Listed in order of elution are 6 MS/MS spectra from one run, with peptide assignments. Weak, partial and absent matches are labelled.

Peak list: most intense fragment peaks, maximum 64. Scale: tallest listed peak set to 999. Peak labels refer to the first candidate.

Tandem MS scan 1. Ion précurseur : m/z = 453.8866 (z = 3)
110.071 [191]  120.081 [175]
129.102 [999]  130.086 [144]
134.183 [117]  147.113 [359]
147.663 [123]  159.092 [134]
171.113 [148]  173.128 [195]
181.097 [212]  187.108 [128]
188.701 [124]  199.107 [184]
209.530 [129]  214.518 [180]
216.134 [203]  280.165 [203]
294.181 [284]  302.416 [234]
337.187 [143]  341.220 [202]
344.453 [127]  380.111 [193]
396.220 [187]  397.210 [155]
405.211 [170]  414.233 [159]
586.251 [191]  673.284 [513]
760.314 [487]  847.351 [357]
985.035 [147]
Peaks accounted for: 129.102 y1-18; 673.284 y5; 760.314 y6; 147.113 y1; 847.351 y7; 294.181 y2; 216.134 b2; 380.111 internal SM(+31.99)E; 586.251 y4; 396.220 b4-18; 199.107 b2-17; 120.081 imm F; 405.211 y3-18; 414.233 b4; 397.210 b4-17; 130.086 y1-17; 187.108 internal VS
Peptide candidates:
1. SKPTVSSSM(+31.99)EFK [90%]
Theoretical neutral mass: 1358.6388 Da
Explained intensity: 65%
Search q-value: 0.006
Species: Homo sapiens
Precursor neutral mass: 1358.638 Da
Residues whose order the peaks leave open: S1-K2, P3-T4, M9-E10

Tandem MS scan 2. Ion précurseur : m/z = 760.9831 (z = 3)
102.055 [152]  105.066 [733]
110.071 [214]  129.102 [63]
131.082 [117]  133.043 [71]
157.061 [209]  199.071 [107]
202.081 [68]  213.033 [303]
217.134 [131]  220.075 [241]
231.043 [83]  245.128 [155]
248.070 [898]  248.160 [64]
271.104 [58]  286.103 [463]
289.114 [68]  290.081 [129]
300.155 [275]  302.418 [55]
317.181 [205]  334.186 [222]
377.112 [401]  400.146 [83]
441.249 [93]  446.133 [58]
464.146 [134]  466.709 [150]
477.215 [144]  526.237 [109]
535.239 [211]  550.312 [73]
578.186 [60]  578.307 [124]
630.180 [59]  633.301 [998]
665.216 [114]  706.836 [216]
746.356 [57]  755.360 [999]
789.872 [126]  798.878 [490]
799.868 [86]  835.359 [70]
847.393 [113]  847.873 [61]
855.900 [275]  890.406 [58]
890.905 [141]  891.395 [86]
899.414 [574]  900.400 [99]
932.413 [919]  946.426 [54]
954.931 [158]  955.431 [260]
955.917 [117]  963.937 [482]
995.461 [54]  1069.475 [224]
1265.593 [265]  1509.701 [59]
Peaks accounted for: no assignments
Peptide candidates: no reliable match
Precursor neutral mass: 2279.927 Da

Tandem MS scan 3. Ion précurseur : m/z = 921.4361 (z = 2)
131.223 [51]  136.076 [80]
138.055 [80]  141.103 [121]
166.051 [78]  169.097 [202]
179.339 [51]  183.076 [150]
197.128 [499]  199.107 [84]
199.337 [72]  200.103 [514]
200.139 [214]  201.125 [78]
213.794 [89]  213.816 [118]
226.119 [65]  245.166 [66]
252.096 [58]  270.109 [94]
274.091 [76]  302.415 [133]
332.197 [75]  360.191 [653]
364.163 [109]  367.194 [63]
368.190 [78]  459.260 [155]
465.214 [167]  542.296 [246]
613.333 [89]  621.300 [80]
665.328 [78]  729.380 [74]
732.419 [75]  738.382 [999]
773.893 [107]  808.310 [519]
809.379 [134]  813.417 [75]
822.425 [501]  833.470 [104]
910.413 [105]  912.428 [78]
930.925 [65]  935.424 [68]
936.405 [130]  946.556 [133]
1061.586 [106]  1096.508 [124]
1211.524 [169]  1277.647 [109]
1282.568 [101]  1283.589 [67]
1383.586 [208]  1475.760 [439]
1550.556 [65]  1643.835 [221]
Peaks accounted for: 360.191 b3; 197.128 b2; 542.296 b5-18; 1383.586 y14; 1211.524 y12; 465.214 y4; 459.260 b4; 809.379 y8; 1096.508 y11; 364.163 y3; 910.413 y9; 1282.568 y13; 613.333 b6-18; 136.076 imm Y; 665.328 y6; 912.428 prec-18^2+; 332.197 a3
Peptide candidates:
1. (+26.02)-LGYVTADGETSGSITC(+57.02)GK [85%]
Theoretical neutral mass: 1840.8513 Da
Explained intensity: 32%
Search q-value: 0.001
Species: Homo sapiens
Precursor neutral mass: 1840.858 Da
Residues whose order the peaks leave open: L1-G2, G8-E9, S11-G12, S13-I14, C16-K18

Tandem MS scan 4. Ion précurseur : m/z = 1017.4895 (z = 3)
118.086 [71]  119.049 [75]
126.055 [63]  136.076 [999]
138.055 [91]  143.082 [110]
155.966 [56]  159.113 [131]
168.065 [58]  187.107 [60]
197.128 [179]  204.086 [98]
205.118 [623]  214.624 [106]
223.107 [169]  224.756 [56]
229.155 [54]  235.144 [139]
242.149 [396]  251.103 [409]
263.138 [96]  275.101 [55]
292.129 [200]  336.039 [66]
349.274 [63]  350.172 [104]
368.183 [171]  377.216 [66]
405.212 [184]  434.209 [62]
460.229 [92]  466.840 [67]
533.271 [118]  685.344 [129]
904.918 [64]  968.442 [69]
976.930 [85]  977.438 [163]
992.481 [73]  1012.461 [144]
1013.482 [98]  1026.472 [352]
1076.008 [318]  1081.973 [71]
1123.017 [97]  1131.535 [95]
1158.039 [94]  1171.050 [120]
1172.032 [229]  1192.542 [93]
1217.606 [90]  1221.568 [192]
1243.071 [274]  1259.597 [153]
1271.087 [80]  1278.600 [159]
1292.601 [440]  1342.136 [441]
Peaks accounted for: 136.076 imm Y; 205.118 y2; 1342.136 b25^2+; 1292.601 b24^2+; 251.103 internal YS; 242.149 b3; 1243.071 b23^2+; 292.129 internal YQ; 405.212 b4; 368.183 y3; 223.107 internal YS-28; 1259.597 y23^2+; 235.144 internal VY-28; 685.344 internal PQPHPQ; 1171.050 b21^2+; 533.271 b5; 143.082 b2; 350.172 y3-18; 1013.482 b18^2+; 263.138 internal VY; 460.229 internal PQPH; 1217.606 b11; 992.481 b9; 118.086 y1; 377.216 a4; 187.107 y2-18
Peptide candidates:
1. AAVYQPQPHPQPPPYGHC(+57.02)VTDSGVVYSV [90%]
Theoretical neutral mass: 3049.4392 Da
Explained intensity: 62%
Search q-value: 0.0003
Species: Homo sapiens
Precursor neutral mass: 3049.447 Da
Residues whose order the peaks leave open: P6-H9, P10-Q11, P12-C18, V19-D21, S22-G23

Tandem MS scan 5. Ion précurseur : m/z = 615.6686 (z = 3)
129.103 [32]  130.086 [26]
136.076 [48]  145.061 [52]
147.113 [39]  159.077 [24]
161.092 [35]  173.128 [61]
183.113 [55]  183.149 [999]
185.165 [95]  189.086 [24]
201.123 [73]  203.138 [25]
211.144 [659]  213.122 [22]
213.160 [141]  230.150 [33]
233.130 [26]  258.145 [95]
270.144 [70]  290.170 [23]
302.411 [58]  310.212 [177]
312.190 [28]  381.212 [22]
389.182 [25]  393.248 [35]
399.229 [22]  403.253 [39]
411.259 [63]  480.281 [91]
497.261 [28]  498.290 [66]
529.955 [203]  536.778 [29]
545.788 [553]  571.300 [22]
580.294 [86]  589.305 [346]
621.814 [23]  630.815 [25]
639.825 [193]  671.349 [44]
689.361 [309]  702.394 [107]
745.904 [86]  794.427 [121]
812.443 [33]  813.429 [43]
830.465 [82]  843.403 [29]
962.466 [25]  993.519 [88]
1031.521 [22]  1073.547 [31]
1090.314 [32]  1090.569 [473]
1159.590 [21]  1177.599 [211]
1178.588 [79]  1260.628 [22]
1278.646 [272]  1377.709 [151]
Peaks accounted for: 183.149 internal IP-28; 211.144 internal IP; 545.788 y8^2+; 1090.569 y8; 589.305 y4; 689.361 y11^2+; 1278.646 y10; 1177.599 y9; 529.955 y13^3+; 639.825 y10^2+; 310.212 internal PIV; 1377.709 y11; 213.160 internal IV; 794.427 y13^2+; 702.394 y5; 185.165 internal IV-28; 258.145 b3; 993.519 y7; 745.904 y12^2+; 580.294 y9-18^2+; 201.123 internal VT; 498.290 internal PIVTS; 411.259 internal PIVT; 173.128 internal VT-28; 183.113 internal VT-18; 145.061 b2; 136.076 imm Y; 813.429 y6-17; 147.113 y1; 161.092 internal TS-28; 230.150 a3; 812.443 y6-18; 129.103 y1-18; 1073.547 y8-17; 536.778 y8-18^2+; 497.261 y7^2+; 130.086 y1-17; 389.182 internal PYQ; 189.086 internal TS; 1260.628 y10-18; 571.300 y4-18; 1159.590 y9-18
Peptide candidates:
1. SGIPIVTSPYQIH(+57.02)FTK [75%]
Precursor neutral mass: 1843.984 Da

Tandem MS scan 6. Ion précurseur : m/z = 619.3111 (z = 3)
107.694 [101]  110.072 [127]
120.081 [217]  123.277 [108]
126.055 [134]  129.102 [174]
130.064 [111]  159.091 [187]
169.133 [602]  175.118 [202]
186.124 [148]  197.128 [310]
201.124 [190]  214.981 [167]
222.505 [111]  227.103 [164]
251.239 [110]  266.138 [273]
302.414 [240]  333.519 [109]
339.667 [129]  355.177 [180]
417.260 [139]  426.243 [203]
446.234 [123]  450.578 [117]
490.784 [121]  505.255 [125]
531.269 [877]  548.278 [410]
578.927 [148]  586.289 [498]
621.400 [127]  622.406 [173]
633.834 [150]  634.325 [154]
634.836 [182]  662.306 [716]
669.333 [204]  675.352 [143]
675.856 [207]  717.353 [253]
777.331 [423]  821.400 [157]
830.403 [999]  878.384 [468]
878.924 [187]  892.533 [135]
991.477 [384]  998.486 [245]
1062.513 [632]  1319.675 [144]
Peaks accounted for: 830.403 y13^2+; 531.269 y4; 662.306 y5; 1062.513 y9; 169.133 a2; 586.289 y14^3+; 878.384 y7; 777.331 y6; 991.477 y8; 197.128 b2; 266.138 y4^2+; 717.353 y11^2+; 669.333 internal PEWK(+57.02)A; 175.118 y1; 159.091 imm W; 878.924 y14^2+; 227.103 internal PE; 821.400 y13-18^2+
Peptide candidates:
1. VPPEWK(+57.02)ALTDMPQMR [70%]
Precursor neutral mass: 1854.911 Da

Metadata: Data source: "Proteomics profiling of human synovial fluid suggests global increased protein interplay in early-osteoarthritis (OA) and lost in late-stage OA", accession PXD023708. The sample comes from Homo sapiens. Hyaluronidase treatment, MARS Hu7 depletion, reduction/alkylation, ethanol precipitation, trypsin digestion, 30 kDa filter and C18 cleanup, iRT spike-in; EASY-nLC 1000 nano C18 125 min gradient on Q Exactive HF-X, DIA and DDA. Digest: trypsin. Acquisition: HCD on Q Exactive HF-X.